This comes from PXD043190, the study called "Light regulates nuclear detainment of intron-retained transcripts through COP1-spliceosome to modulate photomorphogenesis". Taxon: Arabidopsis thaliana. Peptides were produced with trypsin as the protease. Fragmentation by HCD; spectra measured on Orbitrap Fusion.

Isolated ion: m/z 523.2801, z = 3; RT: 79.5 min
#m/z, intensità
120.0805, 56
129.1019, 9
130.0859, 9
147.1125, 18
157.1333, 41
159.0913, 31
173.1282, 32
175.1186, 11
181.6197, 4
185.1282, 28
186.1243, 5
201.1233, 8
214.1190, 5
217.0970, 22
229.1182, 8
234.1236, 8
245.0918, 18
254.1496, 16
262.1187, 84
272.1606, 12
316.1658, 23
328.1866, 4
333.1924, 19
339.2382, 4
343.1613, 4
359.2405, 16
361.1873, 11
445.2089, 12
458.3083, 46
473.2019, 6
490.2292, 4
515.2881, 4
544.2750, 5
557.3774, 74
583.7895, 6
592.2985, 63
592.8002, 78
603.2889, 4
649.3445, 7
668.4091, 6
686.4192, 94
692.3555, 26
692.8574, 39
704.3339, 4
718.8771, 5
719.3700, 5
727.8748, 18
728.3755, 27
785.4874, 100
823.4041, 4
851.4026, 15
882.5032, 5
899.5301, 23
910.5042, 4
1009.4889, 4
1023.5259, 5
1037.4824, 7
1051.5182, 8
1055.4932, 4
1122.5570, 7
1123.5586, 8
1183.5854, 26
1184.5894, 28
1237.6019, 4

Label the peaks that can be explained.
147.1125 is y1 +K | 333.1924 is y2 +W | 1183.5854 is y9 | 592.2985 is y9++ | 692.3555 is y11++ +SI | 727.8748 is y12++ +A | 185.1282 is b2 +LA | 272.1606 is b3 +S | 129.1019 is y1-H2O | 130.0859 is y1-NH3 | 316.1658 is y2-NH3 | 583.7895 is y9-NH3++ | 254.1496 is b3-H2O | 157.1333 is a2 | 603.2889 is int(PGRYE) | 704.3339 is int(PGRYET) | 120.0805 is imm(F) | 159.0913 is imm(W) | 592.8002 is y9++ isotope | 692.8574 is y11++ isotope | 728.3755 is y12++ isotope | 1184.5894 is y9 isotope

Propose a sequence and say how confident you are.
LASIPGRYETFWK
Posterior probability: 99%

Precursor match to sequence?
Calculation gives m/z 523.2804, hence an error of -0.6 ppm.

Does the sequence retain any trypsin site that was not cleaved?
1 skipped, after R7.